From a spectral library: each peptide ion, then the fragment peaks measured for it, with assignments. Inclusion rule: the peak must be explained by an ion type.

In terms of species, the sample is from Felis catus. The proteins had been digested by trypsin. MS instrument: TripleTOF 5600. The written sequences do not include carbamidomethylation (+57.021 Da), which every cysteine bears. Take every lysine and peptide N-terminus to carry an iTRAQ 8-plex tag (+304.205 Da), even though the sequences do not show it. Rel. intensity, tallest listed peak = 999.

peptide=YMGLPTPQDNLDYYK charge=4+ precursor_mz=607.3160
136.076  999 [imm. Y]
305.211  245 [cleaved tag]
440.275  132 [a1]
451.311  967 [y1]
468.281  282 [b1]
599.312  219 [b2]
614.380  391 [y2]
656.338  774 [b3]
683.296  69 [internal-PQDNLD]
769.412  502 [b4]
777.435  93 [y3]
892.457  79 [y4]
967.524  58 [b6]
Est. probability: 99%